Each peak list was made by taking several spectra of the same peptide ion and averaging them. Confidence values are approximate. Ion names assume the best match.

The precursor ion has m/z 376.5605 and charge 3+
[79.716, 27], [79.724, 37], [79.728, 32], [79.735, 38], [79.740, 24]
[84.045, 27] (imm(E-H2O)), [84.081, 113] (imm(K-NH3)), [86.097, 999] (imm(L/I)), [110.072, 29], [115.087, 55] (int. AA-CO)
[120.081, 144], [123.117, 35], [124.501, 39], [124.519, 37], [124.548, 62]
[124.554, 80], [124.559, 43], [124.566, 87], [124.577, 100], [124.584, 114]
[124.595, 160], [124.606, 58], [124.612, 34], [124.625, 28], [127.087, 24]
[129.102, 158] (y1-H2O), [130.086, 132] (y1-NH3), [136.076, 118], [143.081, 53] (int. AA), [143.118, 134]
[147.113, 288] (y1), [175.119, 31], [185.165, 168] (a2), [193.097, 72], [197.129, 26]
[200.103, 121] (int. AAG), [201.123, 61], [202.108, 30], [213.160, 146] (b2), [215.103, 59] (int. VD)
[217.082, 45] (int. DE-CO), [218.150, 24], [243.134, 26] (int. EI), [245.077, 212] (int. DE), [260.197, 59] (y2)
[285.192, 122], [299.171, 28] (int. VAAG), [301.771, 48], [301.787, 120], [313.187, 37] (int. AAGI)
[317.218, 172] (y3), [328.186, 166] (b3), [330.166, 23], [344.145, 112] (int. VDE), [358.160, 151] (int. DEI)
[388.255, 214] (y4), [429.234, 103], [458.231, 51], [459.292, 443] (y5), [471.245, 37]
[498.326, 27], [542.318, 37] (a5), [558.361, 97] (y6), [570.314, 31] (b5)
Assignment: IVDEIVAAGIK
Estimated confidence: 0.99
Mods: none
Chemical formula: C51H90N12O16
Monoisotopic mass: 1126.6598 Da
Share of listed intensity explained: 65%
From protein: UTP--glucose-1-phosphate uridylyltransferase (galF, P0AAB6)
Residues: 40-50
Taxon: Escherichia coli

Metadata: The sample derives from Escherichia coli. Fragmented using HCD.